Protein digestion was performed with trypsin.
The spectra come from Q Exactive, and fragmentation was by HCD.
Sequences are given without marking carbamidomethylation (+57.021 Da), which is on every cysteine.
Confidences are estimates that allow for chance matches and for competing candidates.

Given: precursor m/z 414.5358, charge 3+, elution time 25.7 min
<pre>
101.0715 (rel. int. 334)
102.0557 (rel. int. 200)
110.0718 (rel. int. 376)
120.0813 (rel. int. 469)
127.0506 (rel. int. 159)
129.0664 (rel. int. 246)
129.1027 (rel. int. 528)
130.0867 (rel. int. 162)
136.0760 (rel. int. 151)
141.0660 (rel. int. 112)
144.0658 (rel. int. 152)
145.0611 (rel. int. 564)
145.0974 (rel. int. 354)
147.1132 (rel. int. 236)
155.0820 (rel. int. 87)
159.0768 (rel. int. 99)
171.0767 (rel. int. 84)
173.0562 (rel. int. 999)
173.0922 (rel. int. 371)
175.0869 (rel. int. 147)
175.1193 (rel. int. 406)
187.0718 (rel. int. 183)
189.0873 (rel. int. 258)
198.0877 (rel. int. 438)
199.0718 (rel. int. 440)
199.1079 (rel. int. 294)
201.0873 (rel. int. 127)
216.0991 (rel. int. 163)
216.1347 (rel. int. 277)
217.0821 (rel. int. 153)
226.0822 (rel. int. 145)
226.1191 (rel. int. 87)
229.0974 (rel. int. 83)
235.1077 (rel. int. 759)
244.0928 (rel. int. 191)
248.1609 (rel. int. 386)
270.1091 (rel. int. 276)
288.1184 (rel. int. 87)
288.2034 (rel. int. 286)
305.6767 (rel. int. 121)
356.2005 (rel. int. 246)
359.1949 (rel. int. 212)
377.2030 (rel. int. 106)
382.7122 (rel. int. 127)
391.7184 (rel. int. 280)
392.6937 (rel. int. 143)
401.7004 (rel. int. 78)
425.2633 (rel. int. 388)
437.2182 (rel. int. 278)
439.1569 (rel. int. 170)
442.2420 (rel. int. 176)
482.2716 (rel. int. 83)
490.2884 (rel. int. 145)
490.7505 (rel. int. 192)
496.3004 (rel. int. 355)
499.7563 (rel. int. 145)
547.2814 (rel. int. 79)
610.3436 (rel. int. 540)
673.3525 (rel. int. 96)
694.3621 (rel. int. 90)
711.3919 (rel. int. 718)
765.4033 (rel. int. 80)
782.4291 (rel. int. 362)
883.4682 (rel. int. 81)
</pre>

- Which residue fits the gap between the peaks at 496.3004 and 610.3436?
  The observed gap, 114.0432, agrees with the residue mass of asparagine (N), 114.0429.

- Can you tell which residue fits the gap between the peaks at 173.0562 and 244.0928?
  A difference of 71.0366 is observed; it matches alanine (A), residue mass 71.0371.

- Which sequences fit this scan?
  N[Deamidated]GADTATNAHLR
Est. probability: 98%
Close rivals: nothing close

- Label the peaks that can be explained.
  101.0715: internal-GA-CO; 110.0718: immonium H; 129.0664: internal-GA; 145.0611: a2; 145.0974: internal-TA-CO; 155.0820: internal-TA-H2O; 159.0768: internal-AD-CO; 173.0562: b2; 173.0922: internal-TA; 175.1193: y1; 187.0718: internal-AD; 189.0873: internal-DT-CO; 199.0718: internal-DT-H2O; 216.0991: a3; 217.0821: internal-DT; 226.0822: b3-H2O; 244.0928: b3; 270.1091: internal-ADT-H2O; 288.1184: internal-ADT; 288.2034: y2; 305.6767: y5++; 356.2005: y6++; 382.7122: y7-H2O++; 391.7184: y7++; 425.2633: y3; 442.2420: y8++; 490.7505: y9-H2O++; 496.3004: y4; 499.7563: y9++; 610.3436: y5; 694.3621: y6-NH3; 711.3919: y6; 765.4033: y7-NH3; 782.4291: y7

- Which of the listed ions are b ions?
  b2 and b3.